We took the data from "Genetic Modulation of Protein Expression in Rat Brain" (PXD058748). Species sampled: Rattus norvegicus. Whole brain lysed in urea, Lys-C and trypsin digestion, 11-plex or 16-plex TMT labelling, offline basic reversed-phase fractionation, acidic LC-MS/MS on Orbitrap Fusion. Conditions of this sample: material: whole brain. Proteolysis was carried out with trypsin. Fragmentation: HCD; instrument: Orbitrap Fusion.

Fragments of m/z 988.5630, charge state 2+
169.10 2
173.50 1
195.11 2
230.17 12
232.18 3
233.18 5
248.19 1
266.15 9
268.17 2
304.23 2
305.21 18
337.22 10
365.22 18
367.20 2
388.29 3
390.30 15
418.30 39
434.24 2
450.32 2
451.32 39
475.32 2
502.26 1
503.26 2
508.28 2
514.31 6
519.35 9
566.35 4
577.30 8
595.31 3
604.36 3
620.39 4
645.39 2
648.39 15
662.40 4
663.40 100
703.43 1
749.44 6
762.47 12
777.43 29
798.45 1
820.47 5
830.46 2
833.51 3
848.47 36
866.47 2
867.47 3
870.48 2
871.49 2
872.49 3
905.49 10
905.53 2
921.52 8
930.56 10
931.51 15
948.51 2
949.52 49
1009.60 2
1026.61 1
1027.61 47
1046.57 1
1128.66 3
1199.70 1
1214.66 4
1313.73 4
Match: (tmtpro)-ITEEATPPAVPDK(tmtpro)
P(correct): 0.99
Chemical formula: C76[13C]14H148N16[15N]4O28; Calculated mass: 1975.1123 Da; Precursor error: -0.4 ppm; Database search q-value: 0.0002; From protein: Nucleoporin 214 (Nup214, D4ACK1); Residues: 1563-1575; Precursor neutral mass: 1975.111 Da
Peak labels: 169.10 internal PA | 195.11 internal PP | 266.15 internal PPA | 268.17 internal PAV | 305.21 whole tag | 365.22 internal PPAV | 367.20 internal ATPP | 390.30 a1 | 418.30 b1 | 451.32 y1 | 514.31 y7++ | 519.35 b2 | 566.35 y2 | 577.30 internal PPAVPD | 620.39 a3 | 645.39 y3-H2O | 648.39 b3 | 663.40 y3 | 749.44 a4 | 762.47 y4 | 777.43 b4 | 820.47 a5 | 830.46 b5-H2O | 833.51 y5 | 848.47 b5 | 921.52 a6 | 930.56 y6 | 931.51 b6-H2O | 949.52 b6 | 1009.60 y7-H2O | 1027.61 y7 | 1046.57 b7 | 1128.66 y8 | 1199.70 y9 | 1214.66 b9 | 1313.73 b10